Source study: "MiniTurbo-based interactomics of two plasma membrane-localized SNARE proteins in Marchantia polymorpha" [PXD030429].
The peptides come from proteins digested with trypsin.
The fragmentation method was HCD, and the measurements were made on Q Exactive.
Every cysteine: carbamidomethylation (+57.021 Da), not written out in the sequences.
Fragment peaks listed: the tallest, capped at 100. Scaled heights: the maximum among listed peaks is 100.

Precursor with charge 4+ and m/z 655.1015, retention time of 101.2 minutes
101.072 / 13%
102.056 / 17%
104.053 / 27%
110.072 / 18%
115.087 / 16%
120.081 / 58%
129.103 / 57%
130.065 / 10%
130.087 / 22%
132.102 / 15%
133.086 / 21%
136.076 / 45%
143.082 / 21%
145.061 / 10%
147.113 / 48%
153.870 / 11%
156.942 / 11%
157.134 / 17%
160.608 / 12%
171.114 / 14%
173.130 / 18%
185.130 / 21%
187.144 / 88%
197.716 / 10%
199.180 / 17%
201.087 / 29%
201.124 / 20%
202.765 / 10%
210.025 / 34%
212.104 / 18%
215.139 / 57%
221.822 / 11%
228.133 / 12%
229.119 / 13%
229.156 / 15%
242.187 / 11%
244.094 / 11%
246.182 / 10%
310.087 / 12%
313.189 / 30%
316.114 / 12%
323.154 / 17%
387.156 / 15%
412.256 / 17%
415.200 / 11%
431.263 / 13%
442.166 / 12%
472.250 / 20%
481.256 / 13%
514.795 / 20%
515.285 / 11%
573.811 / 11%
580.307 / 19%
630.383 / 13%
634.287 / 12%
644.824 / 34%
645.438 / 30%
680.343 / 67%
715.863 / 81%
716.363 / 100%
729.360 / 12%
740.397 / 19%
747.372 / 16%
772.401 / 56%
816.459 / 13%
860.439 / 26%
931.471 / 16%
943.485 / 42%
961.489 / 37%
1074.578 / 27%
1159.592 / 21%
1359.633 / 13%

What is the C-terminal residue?
K (lysine).

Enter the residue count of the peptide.
25 residues long.

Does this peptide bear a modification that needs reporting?
Negative.

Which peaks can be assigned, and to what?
{"147.113": "y(1) +K", "246.182": "y(2) +V", "431.263": "y(4) +NA", "630.383": "y(6) +AK", "816.459": "y(8) +DA", "931.471": "y(9) +D", "1159.592": "y(11) +DL", "580.307": "y(11)++", "644.824": "y(12)++ +E", "680.343": "y(13)++ +A", "715.863": "y(14)++ +A", "772.401": "y(15)++ +I", "215.139": "b(2) +TI", "860.439": "b(8)", "961.489": "b(9) +T", "481.256": "b(9)++", "1074.578": "b(10) +I", "129.103": "y(1)-H2O", "130.087": "y(1)-NH3", "229.156": "y(2)-NH3", "943.485": "b(9)-H2O", "472.250": "b(9)-H2O++", "187.144": "a(2)", "115.087": "internal-AA-CO", "143.082": "internal-AA", "145.061": "internal-SG", "157.134": "internal-IA-CO", "171.114": "internal-AV", "185.130": "internal-IA", "201.087": "internal-AE", "201.124": "internal-DL-CO", "229.119": "internal-DL", "242.187": "internal-LK", "316.114": "internal-AED", "102.056": "immonium E", "104.053": "immonium M", "716.363": "y(14)++ M+1"}

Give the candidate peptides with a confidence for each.
1. TILKESGMTIIAAEDLDDAAKNAVK (very strong, 99%)

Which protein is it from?
Succinate--CoA ligase [ADP-forming] subunit beta, mitochondrial (AXG93_1923s1180, A0A176VDU7), residues 409 to 433; it is shared, with other genes numbering 1.

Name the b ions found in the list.
b2, b8, b9 and b10.

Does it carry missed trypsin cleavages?
2 missed, following K4 and K21.